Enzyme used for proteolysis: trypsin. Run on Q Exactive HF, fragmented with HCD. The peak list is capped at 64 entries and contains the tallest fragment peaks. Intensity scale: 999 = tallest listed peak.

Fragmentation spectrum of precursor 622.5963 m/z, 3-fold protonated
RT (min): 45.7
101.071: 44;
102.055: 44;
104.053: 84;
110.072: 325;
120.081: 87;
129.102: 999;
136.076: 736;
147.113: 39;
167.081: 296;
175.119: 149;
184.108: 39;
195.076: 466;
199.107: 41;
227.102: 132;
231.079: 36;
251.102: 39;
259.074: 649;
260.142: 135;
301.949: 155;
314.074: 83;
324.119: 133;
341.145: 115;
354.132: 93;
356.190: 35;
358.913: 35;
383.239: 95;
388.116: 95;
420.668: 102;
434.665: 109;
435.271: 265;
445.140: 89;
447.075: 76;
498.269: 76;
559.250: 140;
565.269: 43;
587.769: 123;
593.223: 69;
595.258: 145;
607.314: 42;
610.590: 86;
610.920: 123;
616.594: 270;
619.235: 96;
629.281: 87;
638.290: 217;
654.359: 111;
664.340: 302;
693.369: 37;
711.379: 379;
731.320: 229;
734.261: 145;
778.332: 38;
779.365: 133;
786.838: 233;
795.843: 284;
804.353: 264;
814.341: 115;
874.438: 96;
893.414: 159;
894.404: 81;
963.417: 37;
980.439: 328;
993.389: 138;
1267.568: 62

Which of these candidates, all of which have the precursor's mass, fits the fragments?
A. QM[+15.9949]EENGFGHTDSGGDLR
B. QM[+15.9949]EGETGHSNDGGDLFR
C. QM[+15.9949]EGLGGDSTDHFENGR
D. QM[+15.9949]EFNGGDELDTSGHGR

B - QM[+15.9949]EGETGHSNDGGDLFR.

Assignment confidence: 99%
Ions assigned:
175.12 y1 +R
435.27 y3 +LF
607.31 y5 +GD
664.34 y6 +G
779.37 y7 +D
893.41 y8 +N
980.44 y9 +S
559.25 y10^2+ +H
587.77 y11^2+ +G
638.29 y12^2+ +T
731.32 y14^2+ +GE
795.84 y15^2+ +E
963.42 y9-NH3
629.28 y12-H2O^2+
786.84 y15-H2O^2+
259.07 b2-NH3
341.15 b3-CH4SO
388.12 b3-NH3
445.14 b4-NH3
434.67 b8-H2O^2+
101.07 a1
616.59 prec-H2O^3+
102.06 immonium E
104.05 immonium M
110.07 immonium H
120.08 immonium F